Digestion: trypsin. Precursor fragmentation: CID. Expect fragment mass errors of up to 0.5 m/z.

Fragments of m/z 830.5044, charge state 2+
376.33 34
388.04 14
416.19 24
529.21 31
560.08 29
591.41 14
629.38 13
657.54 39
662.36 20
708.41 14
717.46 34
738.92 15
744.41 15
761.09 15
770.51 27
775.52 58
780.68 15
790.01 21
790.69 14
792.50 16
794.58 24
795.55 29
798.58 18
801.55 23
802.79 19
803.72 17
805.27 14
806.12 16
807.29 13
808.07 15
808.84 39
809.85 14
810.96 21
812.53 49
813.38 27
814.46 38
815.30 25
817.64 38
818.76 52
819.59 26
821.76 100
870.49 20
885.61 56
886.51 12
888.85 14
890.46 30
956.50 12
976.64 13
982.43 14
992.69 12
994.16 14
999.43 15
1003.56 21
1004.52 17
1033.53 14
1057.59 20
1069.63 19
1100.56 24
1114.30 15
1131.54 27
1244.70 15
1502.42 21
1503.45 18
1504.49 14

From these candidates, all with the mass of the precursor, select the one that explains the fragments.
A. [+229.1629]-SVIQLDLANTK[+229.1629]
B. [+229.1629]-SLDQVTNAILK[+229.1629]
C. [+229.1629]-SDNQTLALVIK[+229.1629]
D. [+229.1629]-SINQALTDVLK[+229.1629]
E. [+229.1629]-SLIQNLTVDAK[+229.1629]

The peptide is [+229.1629]-SVIQLDLANTK[+229.1629] (A). In terms of matched b and y ions, the counts are 15 for A, 2 for B, 5 for C, 1 for D and 2 for E.

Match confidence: 0.99
Interpreted peaks: 376.33: y1; 591.41: y3; 662.36: y4; 775.52: y5; 890.46: y6; 1003.56: y7; 1131.54: y8; 1244.70: y9; 416.19: b2; 529.21: b3; 657.54: b4; 770.51: b5; 885.61: b6; 1069.63: b8; 629.38: a4; 821.76: precursor-H2O++; 886.51: b6 isotope; 1004.52: y7 isotope